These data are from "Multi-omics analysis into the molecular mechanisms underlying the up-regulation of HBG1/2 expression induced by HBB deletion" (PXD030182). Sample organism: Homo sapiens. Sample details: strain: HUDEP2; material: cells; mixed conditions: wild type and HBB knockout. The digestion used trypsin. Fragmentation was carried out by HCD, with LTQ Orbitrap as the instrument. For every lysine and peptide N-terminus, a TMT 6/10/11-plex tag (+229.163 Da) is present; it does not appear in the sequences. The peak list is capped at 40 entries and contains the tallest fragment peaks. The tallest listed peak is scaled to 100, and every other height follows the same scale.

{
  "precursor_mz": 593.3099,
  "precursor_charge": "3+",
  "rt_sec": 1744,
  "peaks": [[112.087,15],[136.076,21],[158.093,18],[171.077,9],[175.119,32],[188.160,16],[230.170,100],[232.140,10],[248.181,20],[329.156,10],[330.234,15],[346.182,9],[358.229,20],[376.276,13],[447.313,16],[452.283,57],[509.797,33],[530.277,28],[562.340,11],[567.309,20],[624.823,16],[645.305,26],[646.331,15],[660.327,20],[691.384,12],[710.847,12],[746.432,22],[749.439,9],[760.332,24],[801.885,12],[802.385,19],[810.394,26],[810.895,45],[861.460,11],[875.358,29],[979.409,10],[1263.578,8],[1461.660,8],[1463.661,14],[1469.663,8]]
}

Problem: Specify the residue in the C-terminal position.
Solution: R, arginine.

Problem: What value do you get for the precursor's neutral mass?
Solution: 1776.908 Da, which is the difference m/z − 1.00728 multiplied by 3.

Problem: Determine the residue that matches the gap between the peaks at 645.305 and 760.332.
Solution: The spacing of 115.027 matches aspartate (D), whose residue mass is 115.027.

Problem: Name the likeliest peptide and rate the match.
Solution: QGDDDDSKINGR, confident, 99%

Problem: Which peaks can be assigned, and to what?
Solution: 112.09 -> immonium R-NH3, 158.09 -> y1-NH3, 175.12 -> y1, 230.17 -> intact tag, 232.14 -> y2, 329.16 -> y3-NH3, 330.23 -> a1, 346.18 -> y3, 358.23 -> b1, 452.28 -> y6(2+), 509.80 -> y7(2+), 530.28 -> b3, 567.31 -> y8(2+), 624.82 -> y9(2+), 645.31 -> b4, 660.33 -> b8(2+), 710.85 -> y11(2+), 760.33 -> b5, 875.36 -> b6

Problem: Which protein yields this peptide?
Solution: Pumilio homolog 2 (PUM2, Q8TB72), residues 148 to 159.